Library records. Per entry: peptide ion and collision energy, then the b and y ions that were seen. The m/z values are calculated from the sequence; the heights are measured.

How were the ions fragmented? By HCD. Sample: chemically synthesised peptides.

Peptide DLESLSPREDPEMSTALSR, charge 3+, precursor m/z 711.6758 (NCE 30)
m/z 175.119 intensité 11.38 "y1"
m/z 229.118 intensité 59.67 "b2"
m/z 358.161 intensité 18.84 "b3"
m/z 375.235 intensité 4.99 "y3"
m/z 445.193 intensité 9.86 "b4"
m/z 446.272 intensité 8.54 "y4"
m/z 496.247 intensité 2.67 "y9++"
m/z 547.320 intensité 12.06 "y5"
m/z 620.296 intensité 4.78 "b11++"
m/z 634.352 intensité 26.88 "y6"
m/z 696.333 intensité 3.27 "y12++"
m/z 744.859 intensité 37.33 "y13++"
m/z 765.392 intensité 20.56 "y7"
m/z 788.375 intensité 99.12 "y14++"
m/z 844.917 intensité 35.86 "y15++"
m/z 888.433 intensité 100.00 "y16++"
m/z 894.435 intensité 2.87 "y8"
m/z 952.955 intensité 96.97 "y17++"
m/z 991.488 intensité 58.01 "y9"

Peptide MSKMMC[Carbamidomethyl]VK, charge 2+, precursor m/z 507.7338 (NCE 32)
m/z 147.113 intensité 42.26 "y1"
m/z 219.080 intensité 12.65 "b2"
m/z 246.181 intensité 13.73 "y2"
m/z 347.175 intensité 4.43 "b3"
m/z 385.147 intensité 2.07 "b6++"
m/z 398.698 intensité 30.49 "y6++"
m/z 406.212 intensité 25.39 "y3"
m/z 442.214 intensité 45.85 "y7++"
m/z 478.215 intensité 11.74 "b4"
m/z 537.252 intensité 43.31 "y4"
m/z 609.256 intensité 1.69 "b5"
m/z 668.293 intensité 100.00 "y5"
m/z 769.286 intensité 3.52 "b6"
m/z 796.388 intensité 32.25 "y6"
m/z 868.355 intensité 3.20 "b7"
m/z 883.420 intensité 50.44 "y7"

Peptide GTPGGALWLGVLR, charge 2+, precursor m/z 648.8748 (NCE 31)
m/z 159.076 intensité 3.98 "b2"
m/z 175.119 intensité 6.99 "y1"
m/z 288.203 intensité 4.57 "y2"
m/z 387.271 intensité 1.82 "y3"
m/z 444.293 intensité 20.64 "y4"
m/z 557.377 intensité 23.96 "y5"
m/z 569.840 intensité 100.00 "y11++"
m/z 743.456 intensité 45.29 "y6"
m/z 856.540 intensité 24.39 "y7"
m/z 927.577 intensité 7.06 "y8"
m/z 984.599 intensité 18.54 "y9"
m/z 1009.547 intensité 3.75 "b11"
m/z 1041.620 intensité 33.69 "y10"
m/z 1138.673 intensité 10.44 "y11"

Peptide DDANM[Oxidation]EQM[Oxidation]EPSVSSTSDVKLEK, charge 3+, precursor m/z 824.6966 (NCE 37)
m/z 147.113 intensité 30.20 "y1"
m/z 231.061 intensité 100.00 "b2"
m/z 276.155 intensité 21.07 "y2"
m/z 302.098 intensité 36.40 "b3"
m/z 389.239 intensité 36.35 "y3"
m/z 416.141 intensité 25.81 "b4"
m/z 460.258 intensité 5.97 "y8++"
m/z 503.774 intensité 8.22 "y9++"
m/z 517.334 intensité 56.45 "y4"
m/z 563.177 intensité 14.75 "b5"
m/z 616.403 intensité 47.49 "y5"
m/z 688.867 intensité 9.50 "y13++"
m/z 692.219 intensité 12.49 "b6"
m/z 818.462 intensité 62.45 "y7"
m/z 919.509 intensité 25.95 "y8"
m/z 1006.542 intensité 29.91 "y9"
m/z 1093.573 intensité 82.52 "y10"
m/z 1096.356 intensité 8.39 "b9"
m/z 1192.642 intensité 11.60 "y11"
m/z 1279.674 intensité 9.43 "y12"
m/z 1376.727 intensité 36.30 "y13"

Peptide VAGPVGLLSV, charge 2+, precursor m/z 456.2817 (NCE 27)
m/z 118.086 intensité 39.58 "y1"
m/z 171.113 intensité 17.94 "b2"
m/z 205.118 intensité 100.00 "y2"
m/z 228.134 intensité 4.47 "b3"
m/z 318.202 intensité 11.49 "y3"
m/z 325.187 intensité 8.87 "b4"
m/z 424.255 intensité 20.75 "b5"
m/z 481.277 intensité 10.19 "b6"
m/z 488.308 intensité 8.92 "y5"
m/z 594.361 intensité 43.24 "b7"
m/z 707.445 intensité 31.49 "b8"
m/z 741.451 intensité 8.83 "y8"
m/z 794.477 intensité 4.82 "b9"

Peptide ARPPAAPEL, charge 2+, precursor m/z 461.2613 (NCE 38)
m/z 132.102 intensité 18.90 "y1"
m/z 211.629 intensité 1.00 "b4++"
m/z 228.146 intensité 21.58 "b2"
m/z 247.148 intensité 1.06 "b5++"
m/z 261.145 intensité 3.54 "y2"
m/z 282.666 intensité 3.67 "b6++"
m/z 325.198 intensité 2.20 "b3"
m/z 331.193 intensité 3.43 "b7++"
m/z 358.197 intensité 16.97 "y3"
m/z 422.251 intensité 0.60 "b4"
m/z 429.234 intensité 1.06 "y4"
m/z 493.288 intensité 29.57 "b5"
m/z 564.325 intensité 100.00 "b6"
m/z 597.324 intensité 0.51 "y6"
m/z 661.378 intensité 0.88 "b7"
m/z 694.377 intensité 2.13 "y7"
m/z 790.421 intensité 16.49 "b8"